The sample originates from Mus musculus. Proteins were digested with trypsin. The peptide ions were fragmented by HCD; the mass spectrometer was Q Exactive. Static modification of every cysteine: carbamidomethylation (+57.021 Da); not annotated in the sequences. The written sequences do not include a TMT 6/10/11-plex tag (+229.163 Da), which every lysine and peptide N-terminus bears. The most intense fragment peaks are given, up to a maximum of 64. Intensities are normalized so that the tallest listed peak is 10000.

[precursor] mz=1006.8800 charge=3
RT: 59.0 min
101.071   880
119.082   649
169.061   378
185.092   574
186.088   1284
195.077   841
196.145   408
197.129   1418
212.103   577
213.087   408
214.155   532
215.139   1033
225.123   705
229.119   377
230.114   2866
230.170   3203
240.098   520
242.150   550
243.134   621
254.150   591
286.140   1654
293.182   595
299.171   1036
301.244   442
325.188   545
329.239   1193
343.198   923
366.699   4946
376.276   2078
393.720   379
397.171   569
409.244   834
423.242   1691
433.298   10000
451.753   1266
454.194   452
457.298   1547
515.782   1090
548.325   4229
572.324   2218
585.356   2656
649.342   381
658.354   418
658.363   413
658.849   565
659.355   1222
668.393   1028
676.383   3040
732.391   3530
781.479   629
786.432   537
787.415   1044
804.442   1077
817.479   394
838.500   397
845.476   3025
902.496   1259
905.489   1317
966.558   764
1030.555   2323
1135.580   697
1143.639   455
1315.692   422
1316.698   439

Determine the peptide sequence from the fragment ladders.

At charge 3+, a precursor m/z of 1006.8800 gives a neutral mass of 3017.618 Da.

y ions: C-terminus first, starting mass water plus a proton (19.018):
y1 376.276: +357.258 = K(+229.16)
y2 433.298: +57.022 = G
y3 548.325: +115.027 = D
y4 676.383: +128.058 = Q
y5 804.442: +128.059 = Q
y6 905.489: +101.047 = T
y8 1135.580: +230.091 = a gap that fits E + T, or M + V (order open)
The whole peptide (MH+) lies 1883.05 above the last y ion, matching unidentified residues

From the N-terminus, the b series, with one proton (1.007) as its origin:
b1 329.239: +328.232 = V with the terminal +229.16
b2 457.298: +128.059 = Q
b3 585.356: +128.058 = Q
b4 732.391: +147.035 = M(+15.99)
b5 845.476: +113.085 = L/I
b6 902.496: +57.020 = G
b7 1030.555: +128.059 = Q
b8 1143.639: +113.084 = L/I
b10 1315.692: +172.053 = a gap that fits D + G (order open)

Between the cleavages of b 1315.692 and y 1135.580, by the precursor mass: 568.36 = unidentified residues

That gives VQQM(+15.99)LGQL[gap 172.053][gap 568.36][gap 230.091]TQQDGK; these steps do not settle the rest. L = Leu or Ile.

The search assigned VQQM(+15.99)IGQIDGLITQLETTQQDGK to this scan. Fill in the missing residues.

The gap of 172.053 is DG, calculated 172.048.
The gap of 568.36 is LITQL, calculated 568.358.
The gap of 230.091 is ET, calculated 230.090.
Calculated mass 3017.611 Da; observed 3017.618 Da.

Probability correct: 99%
Peak labels: imm Q 101.071, int(GQ) 186.088, int(IT-H2O) 197.129, int(TQ-H2O) 212.103, int(QI-CO) 214.155, int(IT) 215.139, int(LE-H2O) 225.123, int(ID) 229.119, int(TQ) 230.114, whole tag 230.170, int(QI) 242.150, int(LE) 243.134, int(IDG) 286.140, int(IGQ) 299.171, a1+ 301.244, int(ITQ-H2O) 325.188, b1+ 329.239, int(ITQ) 343.198, y1+ 376.276, y5-H2O++ 393.720, y2+ 433.298, b2+ 457.298, y3+ 548.325, b3+ 585.356, y4-NH3+ 659.355, b4-CH4SO+ 668.393, y4+ 676.383, b4+ 732.391, b5-CH4SO+ 781.479, y5-H2O+ 786.432, y5-NH3+ 787.415, y5+ 804.442, a5+ 817.479, b6-CH4SO+ 838.500, b5+ 845.476, b6+ 902.496, y6+ 905.489, b7-CH4SO+ 966.558, b7+ 1030.555, y8+ 1135.580, b8+ 1143.639, b10+ 1315.692, b10+ iso1 1316.698